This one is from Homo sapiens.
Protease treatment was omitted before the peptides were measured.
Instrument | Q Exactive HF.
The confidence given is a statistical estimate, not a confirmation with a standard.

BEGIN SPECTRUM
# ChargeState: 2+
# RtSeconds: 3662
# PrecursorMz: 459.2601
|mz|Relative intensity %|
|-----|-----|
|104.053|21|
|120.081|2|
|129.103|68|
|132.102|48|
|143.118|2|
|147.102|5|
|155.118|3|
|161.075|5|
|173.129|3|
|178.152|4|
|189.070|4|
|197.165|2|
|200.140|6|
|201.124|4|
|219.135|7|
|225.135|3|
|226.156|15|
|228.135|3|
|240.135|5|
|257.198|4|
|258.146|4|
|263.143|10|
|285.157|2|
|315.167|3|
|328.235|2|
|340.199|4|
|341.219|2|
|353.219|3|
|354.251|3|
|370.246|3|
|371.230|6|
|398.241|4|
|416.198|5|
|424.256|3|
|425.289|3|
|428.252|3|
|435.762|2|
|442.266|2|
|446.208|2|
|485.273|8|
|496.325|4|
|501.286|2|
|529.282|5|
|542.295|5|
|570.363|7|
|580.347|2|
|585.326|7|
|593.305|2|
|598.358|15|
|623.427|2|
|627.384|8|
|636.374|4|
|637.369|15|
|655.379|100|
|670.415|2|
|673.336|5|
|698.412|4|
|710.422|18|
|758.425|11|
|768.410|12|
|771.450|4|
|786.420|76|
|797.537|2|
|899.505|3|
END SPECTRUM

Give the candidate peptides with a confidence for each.
  KELGGLGML | very strong, 99%

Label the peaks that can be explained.
655.379  b7
786.420  b8
132.102  y1
104.053  Imm-M
598.358  b6
637.369  b7-H2O
768.410  b8-H2O
758.425  a8
263.143  y2
485.273  b5
627.384  a7
570.363  a6
371.230  b3
240.135  b2-H2O
161.075  internal GM-CO
189.070  internal GM
258.146  b2
428.252  b4
353.219  b3-H2O
228.135  internal LGG
285.157  internal GGLG
580.347  b6-H2O
341.219  internal LGGL

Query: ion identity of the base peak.
For m/z 655.379, the assignment is b7: the first 7 residues (KELGGLG), charge 1+.

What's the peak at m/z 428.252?
The ion at m/z 428.252 is b4, corresponding to the first 4 residues (KELG), charge 1+.